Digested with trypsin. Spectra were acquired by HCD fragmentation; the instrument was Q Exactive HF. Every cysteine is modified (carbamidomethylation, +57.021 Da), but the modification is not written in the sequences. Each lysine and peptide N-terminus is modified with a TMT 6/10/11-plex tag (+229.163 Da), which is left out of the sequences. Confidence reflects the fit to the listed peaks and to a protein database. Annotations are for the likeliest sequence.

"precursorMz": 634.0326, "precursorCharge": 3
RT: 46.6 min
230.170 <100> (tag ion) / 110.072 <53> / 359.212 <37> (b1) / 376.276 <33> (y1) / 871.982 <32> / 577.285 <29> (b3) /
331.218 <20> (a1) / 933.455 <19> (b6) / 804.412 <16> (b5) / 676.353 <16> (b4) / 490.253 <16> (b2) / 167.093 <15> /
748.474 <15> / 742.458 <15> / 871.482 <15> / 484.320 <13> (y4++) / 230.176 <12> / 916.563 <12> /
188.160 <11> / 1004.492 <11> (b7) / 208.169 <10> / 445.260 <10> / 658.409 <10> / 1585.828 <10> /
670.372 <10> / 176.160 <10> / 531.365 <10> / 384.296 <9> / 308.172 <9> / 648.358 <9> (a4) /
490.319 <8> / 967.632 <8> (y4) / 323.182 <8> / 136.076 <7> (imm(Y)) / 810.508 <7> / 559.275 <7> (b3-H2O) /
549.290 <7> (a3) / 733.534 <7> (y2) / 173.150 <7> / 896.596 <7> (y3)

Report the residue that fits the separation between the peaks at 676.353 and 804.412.
A gap of 128.059 fits glutamine (Q), residue mass 128.059.

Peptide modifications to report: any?
No reportable modification.

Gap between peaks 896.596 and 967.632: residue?
A gap of 71.036 fits alanine (A), residue mass 71.037.

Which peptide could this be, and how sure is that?
EMSVQEAYKK
ID confidence: confident

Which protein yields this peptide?
Desmoplakin (DSP, P15924), residues 2476 to 2485.

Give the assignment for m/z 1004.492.
The peak at m/z 1004.492 belongs to b7, i.e. the first 7 residues (EMSVQEA), charge 1+.

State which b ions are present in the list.
b1, b2, b3, b4, b5, b6 and b7.